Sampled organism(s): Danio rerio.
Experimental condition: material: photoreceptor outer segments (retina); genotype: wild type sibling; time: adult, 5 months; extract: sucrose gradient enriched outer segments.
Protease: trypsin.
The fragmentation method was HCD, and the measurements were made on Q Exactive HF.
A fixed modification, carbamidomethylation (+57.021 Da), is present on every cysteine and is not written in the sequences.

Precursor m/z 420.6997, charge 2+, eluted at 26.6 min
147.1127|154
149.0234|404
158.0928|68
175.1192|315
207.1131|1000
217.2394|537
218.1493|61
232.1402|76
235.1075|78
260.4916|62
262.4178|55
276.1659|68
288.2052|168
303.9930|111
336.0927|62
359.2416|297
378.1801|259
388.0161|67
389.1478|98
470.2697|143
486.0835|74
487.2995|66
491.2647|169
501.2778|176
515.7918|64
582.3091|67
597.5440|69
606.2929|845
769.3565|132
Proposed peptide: AYDICAK, probability 99%
Modifications: only the fixed ones; Monoisotopic mass: 839.3847 Da; Precursor error: +0.1 ppm; Intensity explained: 49%; From protein: Solute carrier family 12 member 5b isoform X1 (slc12a5b, A0A8M3B534); Residues: 303-309
Interpreted peaks:
mz,ion
207.1131,a2
606.2929,y5
378.1801,y3
491.2647,y4
147.1127,y1
769.3565,y6
389.1478,int DIC
235.1075,b2
218.1493,y2